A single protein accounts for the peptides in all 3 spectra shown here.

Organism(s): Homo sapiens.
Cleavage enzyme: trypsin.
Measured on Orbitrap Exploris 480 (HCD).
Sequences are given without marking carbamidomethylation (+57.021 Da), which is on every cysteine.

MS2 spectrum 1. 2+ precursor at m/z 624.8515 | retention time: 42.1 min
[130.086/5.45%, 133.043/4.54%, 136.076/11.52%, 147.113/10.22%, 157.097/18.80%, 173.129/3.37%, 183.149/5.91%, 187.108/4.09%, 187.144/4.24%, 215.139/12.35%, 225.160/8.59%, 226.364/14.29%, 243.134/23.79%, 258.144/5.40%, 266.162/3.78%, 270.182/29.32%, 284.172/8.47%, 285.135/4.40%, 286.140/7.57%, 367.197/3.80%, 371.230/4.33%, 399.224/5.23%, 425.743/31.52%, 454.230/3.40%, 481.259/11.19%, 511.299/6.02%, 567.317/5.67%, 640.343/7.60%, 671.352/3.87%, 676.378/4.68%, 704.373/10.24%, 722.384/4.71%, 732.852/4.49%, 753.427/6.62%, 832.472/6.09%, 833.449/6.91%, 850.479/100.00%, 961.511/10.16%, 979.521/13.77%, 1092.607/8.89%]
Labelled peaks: 147.113 (y1 +K); 284.172 (y2 +H); 511.299 (y4 +NL); 640.343 (y5 +E); 753.427 (y6 +L); 850.479 (y7 +P); 425.743 (y7++); 979.521 (y8 +E); 1092.607 (y9 +L); 157.097 (b2 +GV); 270.182 (b3 +L); 399.224 (b4 +E); 130.086 (y1-NH3); 266.162 (y2-H2O); 832.472 (y7-H2O); 833.449 (y7-NH3); 961.511 (y8-H2O); 481.259 (y8-H2O++); 371.230 (a4); 215.139 (internal LE-CO); 243.134 (internal LE); 454.230 (internal PLEN); 567.317 (internal PLENL); 704.373 (internal PLENLH)
Sequence: GVLEPLENLHK [confident]

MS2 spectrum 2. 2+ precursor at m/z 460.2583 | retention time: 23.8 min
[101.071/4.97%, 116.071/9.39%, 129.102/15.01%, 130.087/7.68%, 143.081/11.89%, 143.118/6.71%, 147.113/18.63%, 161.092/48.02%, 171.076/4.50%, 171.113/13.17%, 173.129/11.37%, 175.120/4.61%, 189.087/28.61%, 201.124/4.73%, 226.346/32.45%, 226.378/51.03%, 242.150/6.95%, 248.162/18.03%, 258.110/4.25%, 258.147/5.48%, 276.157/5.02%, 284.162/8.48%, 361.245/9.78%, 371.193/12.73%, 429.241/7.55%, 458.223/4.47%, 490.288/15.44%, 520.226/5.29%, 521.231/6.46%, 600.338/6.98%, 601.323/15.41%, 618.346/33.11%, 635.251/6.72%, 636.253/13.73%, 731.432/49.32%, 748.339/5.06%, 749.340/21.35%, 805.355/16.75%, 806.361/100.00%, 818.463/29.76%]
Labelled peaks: 147.113 (y1 +K); 248.162 (y2 +T); 361.245 (y3 +I); 490.288 (y4 +E); 618.346 (y5 +Q); 731.432 (y6 +L); 818.463 (y7 +S); 189.087 (b2 +TS); 129.102 (y1-H2O); 130.087 (y1-NH3); 600.338 (y5-H2O); 601.323 (y5-NH3); 171.076 (b2-H2O); 284.162 (b3-H2O); 161.092 (a2); 173.129 (internal SL-CO); 201.124 (internal SL); 242.150 (internal LQ); 258.110 (internal QE); 371.193 (internal LQE); 458.223 (internal SLQE); 101.071 (imm(Q))
Sequence: TSLQEITK [confident]
Apparently also in the isolation window: IGLDDEEK (2+), giving 171.113 (b2); 276.157 (y2); 520.226 (y4); 635.251 (y5); 748.339 (y6); 805.355 (y7)

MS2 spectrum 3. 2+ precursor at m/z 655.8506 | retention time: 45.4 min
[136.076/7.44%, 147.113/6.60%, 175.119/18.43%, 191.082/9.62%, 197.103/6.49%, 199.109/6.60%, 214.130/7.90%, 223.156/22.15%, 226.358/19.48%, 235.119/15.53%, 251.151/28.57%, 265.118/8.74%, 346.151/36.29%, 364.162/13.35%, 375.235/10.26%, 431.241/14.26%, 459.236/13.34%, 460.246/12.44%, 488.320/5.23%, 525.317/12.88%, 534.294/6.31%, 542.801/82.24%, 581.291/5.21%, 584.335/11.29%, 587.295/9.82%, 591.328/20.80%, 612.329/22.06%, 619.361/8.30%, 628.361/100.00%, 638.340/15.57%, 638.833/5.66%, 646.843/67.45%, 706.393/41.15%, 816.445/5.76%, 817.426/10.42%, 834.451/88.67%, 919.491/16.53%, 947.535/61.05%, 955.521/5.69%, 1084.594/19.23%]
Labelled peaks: 175.119 (y1 +R); 375.235 (y3 +SL); 488.320 (y4 +L); 619.361 (y5 +M); 706.393 (y6 +S); 834.451 (y7 +Q); 947.535 (y8 +L); 1084.594 (y9 +H); 542.801 (y9++); 591.328 (y10++ +P); 364.162 (b3 +EPH); 816.445 (y7-H2O); 817.426 (y7-NH3); 346.151 (b3-H2O); 459.236 (b4-H2O); 587.295 (b5-H2O); 199.109 (a2); 646.843 (parent-H2O++); 223.156 (internal HL-CO); 235.119 (internal PH); 251.151 (internal HL)
Sequence: EPHLQSMLSLR [confident]

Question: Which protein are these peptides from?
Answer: Protein TANC2 (TANC2, Q9HCD6).